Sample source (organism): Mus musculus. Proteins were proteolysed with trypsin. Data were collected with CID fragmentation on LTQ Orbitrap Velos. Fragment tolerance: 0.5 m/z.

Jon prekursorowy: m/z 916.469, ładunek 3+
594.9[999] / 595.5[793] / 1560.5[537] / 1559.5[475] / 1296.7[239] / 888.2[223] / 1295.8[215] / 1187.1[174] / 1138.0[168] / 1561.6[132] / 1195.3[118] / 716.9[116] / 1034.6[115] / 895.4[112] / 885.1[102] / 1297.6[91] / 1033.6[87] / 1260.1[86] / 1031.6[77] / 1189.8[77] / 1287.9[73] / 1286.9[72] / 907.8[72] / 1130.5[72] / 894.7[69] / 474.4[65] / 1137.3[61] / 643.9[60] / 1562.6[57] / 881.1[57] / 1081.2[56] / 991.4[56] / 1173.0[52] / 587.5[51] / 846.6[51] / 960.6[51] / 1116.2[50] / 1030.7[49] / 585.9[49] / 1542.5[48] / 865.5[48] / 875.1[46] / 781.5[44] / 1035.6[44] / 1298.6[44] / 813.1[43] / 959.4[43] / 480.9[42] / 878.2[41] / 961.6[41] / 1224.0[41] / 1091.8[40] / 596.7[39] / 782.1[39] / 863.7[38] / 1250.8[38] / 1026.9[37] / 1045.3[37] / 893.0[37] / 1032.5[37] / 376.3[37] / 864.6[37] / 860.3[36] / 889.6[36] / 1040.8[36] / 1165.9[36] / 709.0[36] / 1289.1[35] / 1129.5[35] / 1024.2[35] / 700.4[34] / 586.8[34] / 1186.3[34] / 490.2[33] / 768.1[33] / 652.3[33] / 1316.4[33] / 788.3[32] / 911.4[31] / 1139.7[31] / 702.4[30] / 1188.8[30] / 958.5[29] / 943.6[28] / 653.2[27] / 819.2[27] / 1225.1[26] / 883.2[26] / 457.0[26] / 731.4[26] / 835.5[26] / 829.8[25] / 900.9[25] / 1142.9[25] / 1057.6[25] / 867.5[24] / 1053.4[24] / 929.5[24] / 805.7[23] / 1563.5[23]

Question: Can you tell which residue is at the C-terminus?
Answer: The residue is lysine (K).

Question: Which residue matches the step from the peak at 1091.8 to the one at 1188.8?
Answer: With a residue mass of 97.1, proline (P) matches the gap of 97.0.

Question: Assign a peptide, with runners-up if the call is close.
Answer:
- (tmt)-EDLNC(nem)QEEEDPMNK(tmt)LK(tmt), 0.99

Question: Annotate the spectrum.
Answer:
376.3 → y1
594.9 → y6^2+
716.9 → y8^2+
781.5 → y9^2+
846.6 → y3
929.5 → b5
960.6 → y4
1057.6 → b6
1081.2 → y13^2+
1091.8 → y5
1138.0 → y14^2+
1188.8 → y6
1195.3 → y15^2+
1559.5 → b10
1560.5 → b10 isotope

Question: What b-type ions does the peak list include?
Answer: b5, b6 and b10.

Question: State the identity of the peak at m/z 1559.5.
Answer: m/z: 1559.5 | Ion: b10 | Description: the first 10 residues (EDLNCQEEED), charge 1+